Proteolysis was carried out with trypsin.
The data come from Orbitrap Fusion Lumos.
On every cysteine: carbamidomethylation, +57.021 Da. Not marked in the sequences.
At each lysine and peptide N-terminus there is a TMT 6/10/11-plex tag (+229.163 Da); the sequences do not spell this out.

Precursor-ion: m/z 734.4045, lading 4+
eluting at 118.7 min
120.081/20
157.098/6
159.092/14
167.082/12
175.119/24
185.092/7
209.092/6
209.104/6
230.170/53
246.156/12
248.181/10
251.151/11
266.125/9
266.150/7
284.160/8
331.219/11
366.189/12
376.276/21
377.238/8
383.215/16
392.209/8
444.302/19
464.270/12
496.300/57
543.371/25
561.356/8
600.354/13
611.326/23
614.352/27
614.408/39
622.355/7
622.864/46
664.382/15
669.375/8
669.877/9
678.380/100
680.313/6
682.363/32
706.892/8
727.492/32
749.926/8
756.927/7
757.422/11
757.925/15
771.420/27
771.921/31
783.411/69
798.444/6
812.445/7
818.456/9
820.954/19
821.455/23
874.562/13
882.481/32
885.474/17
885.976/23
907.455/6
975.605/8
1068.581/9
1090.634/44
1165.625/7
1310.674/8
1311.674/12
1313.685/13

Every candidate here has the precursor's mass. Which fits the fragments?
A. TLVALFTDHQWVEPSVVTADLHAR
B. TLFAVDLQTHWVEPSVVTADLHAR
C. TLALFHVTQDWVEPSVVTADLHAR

Candidate A, TLVALFTDHQWVEPSVVTADLHAR.

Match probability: 0.90
Identified fragments: 120.081 -> Imm-F | 157.098 -> internal-PS-CO | 159.092 -> Imm-W | 167.082 -> internal-PS-H2O | 175.119 -> y1 | 185.092 -> internal-PS | 209.104 -> internal-HA | 230.170 -> cleaved tag | 246.156 -> y2 | 251.151 -> internal-LH | 266.125 -> internal-HQ | 266.150 -> internal-PSV-H2O | 284.160 -> internal-PSV | 331.219 -> b1 | 366.189 -> y3-NH3 | 383.215 -> y3 | 392.209 -> y7++ | 444.302 -> b2 | 496.300 -> y4 | 543.371 -> b3 | 611.326 -> y5 | 614.352 -> b9++ | 614.408 -> b4 | 669.375 -> b10-H2O++ | 669.877 -> b10-H2O++ 13C | 678.380 -> b10++ | 682.363 -> y6 | 727.492 -> b5 | 771.420 -> b11++ | 771.921 -> b11++ 13C | 783.411 -> y7 | 812.445 -> b12-NH3++ | 820.954 -> b12++ | 821.455 -> b12++ 13C | 874.562 -> b6 | 882.481 -> y8 | 885.474 -> b13++ | 885.976 -> b13++ 13C | 975.605 -> b7 | 1068.581 -> y10 | 1090.634 -> b8 | 1165.625 -> y11